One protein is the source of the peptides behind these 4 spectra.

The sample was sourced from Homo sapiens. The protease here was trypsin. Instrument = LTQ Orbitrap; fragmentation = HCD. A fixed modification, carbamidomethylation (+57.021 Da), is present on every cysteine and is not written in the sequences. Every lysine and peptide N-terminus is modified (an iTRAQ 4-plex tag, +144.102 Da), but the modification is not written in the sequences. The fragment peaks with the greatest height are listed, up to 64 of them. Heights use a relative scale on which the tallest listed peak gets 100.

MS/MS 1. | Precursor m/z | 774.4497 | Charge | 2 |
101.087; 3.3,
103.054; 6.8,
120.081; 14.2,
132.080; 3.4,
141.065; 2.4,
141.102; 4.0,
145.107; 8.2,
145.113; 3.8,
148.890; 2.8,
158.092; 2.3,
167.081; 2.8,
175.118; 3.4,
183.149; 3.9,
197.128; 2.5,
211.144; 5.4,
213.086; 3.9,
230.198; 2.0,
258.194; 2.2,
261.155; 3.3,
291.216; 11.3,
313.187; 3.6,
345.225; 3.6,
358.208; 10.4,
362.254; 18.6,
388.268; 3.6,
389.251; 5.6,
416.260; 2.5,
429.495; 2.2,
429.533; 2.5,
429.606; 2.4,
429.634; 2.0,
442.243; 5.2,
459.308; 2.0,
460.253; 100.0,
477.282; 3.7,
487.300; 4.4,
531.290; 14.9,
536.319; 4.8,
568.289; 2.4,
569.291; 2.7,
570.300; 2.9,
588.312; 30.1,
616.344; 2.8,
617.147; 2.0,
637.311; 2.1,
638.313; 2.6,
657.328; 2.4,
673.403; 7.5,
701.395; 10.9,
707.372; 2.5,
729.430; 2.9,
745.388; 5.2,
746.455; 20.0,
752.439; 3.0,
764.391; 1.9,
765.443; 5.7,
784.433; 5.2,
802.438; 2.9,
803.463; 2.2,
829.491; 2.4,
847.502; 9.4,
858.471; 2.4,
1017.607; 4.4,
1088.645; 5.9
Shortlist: {"LSDAGITPLFLTR": "99%"}
Peak identities:
y1 175.118
y3 389.251
y4 536.319
y6 746.455
y7 847.502
y9 1017.607
y10 1088.645
b1 258.194
b2 345.225
b3 460.253
b4 531.290
b5 588.312
b6 701.395
b7 802.438
y1-NH3 158.092
y6-NH3 729.430
y7-H2O 829.491
b3-H2O 442.243
b5-H2O 570.300
b7-H2O 784.433
a1 230.198
a6 673.403
parent-H2O²⁺ 765.443
int. PL-CO 183.149
int. PL 211.144
F immonium 120.081

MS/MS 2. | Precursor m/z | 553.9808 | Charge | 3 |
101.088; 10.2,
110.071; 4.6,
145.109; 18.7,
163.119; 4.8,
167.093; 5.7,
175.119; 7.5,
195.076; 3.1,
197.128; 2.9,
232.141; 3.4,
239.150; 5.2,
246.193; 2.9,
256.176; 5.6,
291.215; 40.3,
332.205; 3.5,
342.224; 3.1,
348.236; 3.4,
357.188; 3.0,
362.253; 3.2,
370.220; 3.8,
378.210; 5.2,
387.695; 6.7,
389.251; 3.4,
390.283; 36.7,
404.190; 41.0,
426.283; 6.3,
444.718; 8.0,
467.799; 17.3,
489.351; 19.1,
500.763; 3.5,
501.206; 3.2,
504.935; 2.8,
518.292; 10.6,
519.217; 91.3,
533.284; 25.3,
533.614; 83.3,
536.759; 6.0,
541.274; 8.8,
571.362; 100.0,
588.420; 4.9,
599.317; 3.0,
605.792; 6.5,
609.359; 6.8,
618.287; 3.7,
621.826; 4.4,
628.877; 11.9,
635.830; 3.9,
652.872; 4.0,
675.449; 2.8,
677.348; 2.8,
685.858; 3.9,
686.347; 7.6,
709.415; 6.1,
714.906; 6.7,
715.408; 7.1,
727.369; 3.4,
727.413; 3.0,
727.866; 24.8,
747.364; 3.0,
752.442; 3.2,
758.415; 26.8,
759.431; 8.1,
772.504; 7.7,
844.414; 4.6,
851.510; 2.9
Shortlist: {"SGDDVRNPSVVVK": "99%"}
Peak identities:
y1 291.215
y2 390.283
y3 489.351
y4 588.420
y5 675.449
y6 772.504
y9²⁺ 571.362
y10²⁺ 628.877
y12²⁺ 714.906
b1 232.141
b3 404.190
b4 519.217
b5 618.287
b6²⁺ 387.695
b7²⁺ 444.718
b9²⁺ 536.759
b11²⁺ 635.830
b4-H2O 501.206
int. VR 256.176
int. VRN 370.220
whole tag 145.109
y12²⁺+i 715.408

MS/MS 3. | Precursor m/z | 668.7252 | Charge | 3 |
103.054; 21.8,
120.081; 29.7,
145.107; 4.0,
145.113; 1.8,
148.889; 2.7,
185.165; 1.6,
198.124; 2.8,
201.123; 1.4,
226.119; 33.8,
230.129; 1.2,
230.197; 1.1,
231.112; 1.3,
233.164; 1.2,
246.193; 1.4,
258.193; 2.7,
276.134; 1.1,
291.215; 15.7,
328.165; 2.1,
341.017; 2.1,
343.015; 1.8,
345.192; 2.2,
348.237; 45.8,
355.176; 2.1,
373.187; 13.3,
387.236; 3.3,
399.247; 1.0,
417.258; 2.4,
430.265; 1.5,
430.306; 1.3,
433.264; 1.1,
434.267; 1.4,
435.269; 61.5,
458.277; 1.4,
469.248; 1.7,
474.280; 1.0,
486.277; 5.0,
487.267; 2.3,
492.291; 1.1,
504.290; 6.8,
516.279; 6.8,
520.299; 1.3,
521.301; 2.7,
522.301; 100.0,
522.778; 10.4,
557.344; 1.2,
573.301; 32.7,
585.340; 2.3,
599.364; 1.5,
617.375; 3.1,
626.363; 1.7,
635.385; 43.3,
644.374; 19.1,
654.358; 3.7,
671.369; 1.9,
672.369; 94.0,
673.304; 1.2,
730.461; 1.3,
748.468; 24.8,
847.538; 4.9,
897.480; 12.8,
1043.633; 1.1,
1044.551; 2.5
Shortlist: {"IEEGVPQFLVLISSGK": "99%"}
Peak identities:
y1 291.215
y2 348.237
y3 435.269
y4 522.301
y5 635.385
y6 748.468
y7 847.538
b1 258.193
b2 387.236
b3 516.279
b4 573.301
b5 672.369
b7 897.480
b8 1044.551
y3-H2O 417.258
y4-H2O 504.290
y5-H2O 617.375
y6-H2O 730.461
b5-H2O 654.358
a1 230.197
a5 644.374
int. PQ-CO 198.124
int. IS 201.123
int. PQ 226.119
int. QF 276.134
int. PQF 373.187
int. PQFLV 585.340
F immonium 120.081

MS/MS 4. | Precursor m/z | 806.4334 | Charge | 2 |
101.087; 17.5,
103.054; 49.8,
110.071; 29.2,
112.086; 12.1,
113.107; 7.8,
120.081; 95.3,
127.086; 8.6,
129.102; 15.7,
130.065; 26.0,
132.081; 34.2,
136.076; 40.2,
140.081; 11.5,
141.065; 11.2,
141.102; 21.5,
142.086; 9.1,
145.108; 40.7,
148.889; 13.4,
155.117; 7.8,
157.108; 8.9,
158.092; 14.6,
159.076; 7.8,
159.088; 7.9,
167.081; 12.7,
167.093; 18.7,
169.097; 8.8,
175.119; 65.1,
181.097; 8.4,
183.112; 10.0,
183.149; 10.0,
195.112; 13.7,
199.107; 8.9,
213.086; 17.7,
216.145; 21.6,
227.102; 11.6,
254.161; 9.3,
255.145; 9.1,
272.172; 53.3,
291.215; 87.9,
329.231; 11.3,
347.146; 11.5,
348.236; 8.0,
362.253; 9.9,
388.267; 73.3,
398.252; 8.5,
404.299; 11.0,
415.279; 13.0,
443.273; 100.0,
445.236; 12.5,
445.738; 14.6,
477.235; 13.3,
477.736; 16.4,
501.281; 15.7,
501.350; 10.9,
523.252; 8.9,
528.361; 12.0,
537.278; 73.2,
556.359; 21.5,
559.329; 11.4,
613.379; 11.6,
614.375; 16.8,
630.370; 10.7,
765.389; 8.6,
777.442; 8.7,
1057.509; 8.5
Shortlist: {"ALNLGYALDYAQR": "99%"}
Peak identities:
y1 175.119
y4 537.278
y6 765.389
b1 216.145
b2 329.231
b3 443.273
b4 556.359
b5 613.379
y1-H2O 157.108
y1-NH3 158.092
a3 415.279
a4 528.361
R-NH3 immonium 112.086
Y immonium 136.076
whole tag 145.108

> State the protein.
Collagen alpha-3(VI) chain (COL6A3, P12111).